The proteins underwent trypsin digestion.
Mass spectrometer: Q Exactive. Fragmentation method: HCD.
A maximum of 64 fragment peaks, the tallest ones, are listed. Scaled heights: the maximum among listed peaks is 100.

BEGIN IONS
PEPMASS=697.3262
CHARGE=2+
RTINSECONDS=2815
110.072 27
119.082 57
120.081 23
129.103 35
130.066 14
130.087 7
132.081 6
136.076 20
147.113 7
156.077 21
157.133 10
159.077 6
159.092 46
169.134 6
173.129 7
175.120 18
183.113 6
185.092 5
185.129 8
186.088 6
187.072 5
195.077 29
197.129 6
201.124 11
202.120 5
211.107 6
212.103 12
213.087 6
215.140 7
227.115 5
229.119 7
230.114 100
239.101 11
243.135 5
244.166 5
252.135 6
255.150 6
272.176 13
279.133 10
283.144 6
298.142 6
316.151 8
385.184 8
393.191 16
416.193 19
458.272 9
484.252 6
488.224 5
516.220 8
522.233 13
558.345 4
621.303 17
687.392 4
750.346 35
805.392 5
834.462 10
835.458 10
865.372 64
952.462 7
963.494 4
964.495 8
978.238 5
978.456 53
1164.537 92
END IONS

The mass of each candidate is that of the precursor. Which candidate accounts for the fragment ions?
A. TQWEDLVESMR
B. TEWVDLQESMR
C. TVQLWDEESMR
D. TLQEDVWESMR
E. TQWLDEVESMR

E - TQWLDEVESMR.

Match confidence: almost certain, 99%
Marked peaks:
W immonium: 159.092
y1: 175.120
internal LD-28: 201.124
a2: 202.120
b2-18: 212.103
b2-17: 213.087
internal LD: 229.119
b2: 230.114
internal VES-18: 298.142
internal VES: 316.151
y3: 393.191
b3: 416.193
y4: 522.233
y5: 621.303
y6: 750.346
y7: 865.372
y8: 978.456
y9: 1164.537